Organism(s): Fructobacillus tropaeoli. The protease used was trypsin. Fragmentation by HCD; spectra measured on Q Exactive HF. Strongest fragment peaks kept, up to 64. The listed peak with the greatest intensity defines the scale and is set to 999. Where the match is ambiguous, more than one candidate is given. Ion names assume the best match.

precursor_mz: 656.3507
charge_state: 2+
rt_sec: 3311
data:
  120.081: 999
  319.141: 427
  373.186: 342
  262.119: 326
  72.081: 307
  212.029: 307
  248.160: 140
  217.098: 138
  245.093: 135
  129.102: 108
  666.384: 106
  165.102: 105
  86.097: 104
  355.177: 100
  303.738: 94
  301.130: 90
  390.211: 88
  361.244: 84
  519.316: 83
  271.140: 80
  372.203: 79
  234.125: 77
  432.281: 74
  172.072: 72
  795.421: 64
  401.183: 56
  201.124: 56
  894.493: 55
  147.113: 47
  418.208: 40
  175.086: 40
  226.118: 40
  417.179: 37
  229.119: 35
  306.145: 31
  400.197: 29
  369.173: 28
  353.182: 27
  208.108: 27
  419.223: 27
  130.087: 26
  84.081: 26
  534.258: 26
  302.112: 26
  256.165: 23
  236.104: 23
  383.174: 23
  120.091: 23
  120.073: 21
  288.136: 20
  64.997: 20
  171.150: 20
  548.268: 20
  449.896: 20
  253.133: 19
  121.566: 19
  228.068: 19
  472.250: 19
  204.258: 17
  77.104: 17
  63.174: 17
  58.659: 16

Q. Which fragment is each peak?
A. 120.081 = imm F, 319.141 = b3+, 262.119 = b2+, 72.081 = imm V, 248.160 = y2+, 245.093 = b2-NH3+, 129.102 = y1-H2O+, 666.384 = y6+, 86.097 = imm L/I, 301.130 = b3-H2O+, 390.211 = a4+, 361.244 = y3+, 519.316 = y5+, 271.140 = internal-NGV, 234.125 = a2+, 432.281 = y4+, 172.072 = internal-NG, 795.421 = y7+, 401.183 = b4-NH3+, 201.124 = internal-VE-CO, 894.493 = y8+, 147.113 = y1+, 418.208 = b4+, 229.119 = internal-VE, 306.145 = internal-FSA, 400.197 = b4-H2O+, 130.087 = y1-NH3+, 84.081 = imm K-NH3, 302.112 = b3-NH3+, 256.165 = internal-GVV, 288.136 = internal-FSA-H2O

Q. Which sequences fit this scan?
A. FNGVVEFSALTK (confidence 99%)

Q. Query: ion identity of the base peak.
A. m/z: 120.081 | Ion: imm F | Description: the immonium ion of phenylalanine